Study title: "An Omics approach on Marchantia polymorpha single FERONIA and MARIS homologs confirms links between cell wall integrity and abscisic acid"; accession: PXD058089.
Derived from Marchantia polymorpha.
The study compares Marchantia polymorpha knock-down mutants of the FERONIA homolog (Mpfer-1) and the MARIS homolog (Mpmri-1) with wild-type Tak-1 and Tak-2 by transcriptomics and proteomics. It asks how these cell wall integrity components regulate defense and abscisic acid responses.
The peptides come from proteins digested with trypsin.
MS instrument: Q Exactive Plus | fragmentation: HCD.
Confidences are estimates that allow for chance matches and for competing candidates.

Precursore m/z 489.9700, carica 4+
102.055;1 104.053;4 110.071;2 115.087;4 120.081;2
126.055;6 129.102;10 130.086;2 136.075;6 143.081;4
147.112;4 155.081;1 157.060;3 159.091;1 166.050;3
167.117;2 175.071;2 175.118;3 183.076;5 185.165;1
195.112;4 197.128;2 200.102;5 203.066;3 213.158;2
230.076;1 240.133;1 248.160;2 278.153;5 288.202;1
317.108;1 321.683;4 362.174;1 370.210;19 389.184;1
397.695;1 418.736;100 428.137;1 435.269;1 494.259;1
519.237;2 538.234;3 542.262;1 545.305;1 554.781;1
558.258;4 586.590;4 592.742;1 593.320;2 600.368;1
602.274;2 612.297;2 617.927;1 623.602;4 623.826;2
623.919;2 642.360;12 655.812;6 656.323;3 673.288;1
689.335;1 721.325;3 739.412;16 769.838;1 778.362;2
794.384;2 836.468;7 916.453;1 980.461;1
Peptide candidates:
1. AQSDNMSDKWHVYM(ox)TK (0.99)
Molecular formula: C83H125N23O28S2
Theoretical neutral mass: 1955.8506 Da
Explained intensity: 23%
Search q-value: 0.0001
Observed mass: 1955.851 Da
Order taken from the database: A1-Q2, S3-D4, H11-V12, Y13-M14
Peak identities: 104.053 = Imm-M; 110.071 = Imm-H; 129.102 = y1-H2O; 130.086 = y1-NH3; 136.075 = Imm-Y; 147.112 = y1; 159.091 = Imm-W; 183.076 = b2-NH3; 200.102 = b2; 248.160 = y2; 389.184 = y6-NH3++; 397.695 = y6++; 494.259 = y4-CH4SO; 519.237 = y12+++; 554.781 = y8++; 558.258 = y4; 586.590 = y14+++; 612.297 = y9++; 655.812 = y10++; 689.335 = y11-CH4SO++; 721.325 = y11++; 769.838 = y12-NH3++; 794.384 = y6; 980.461 = y7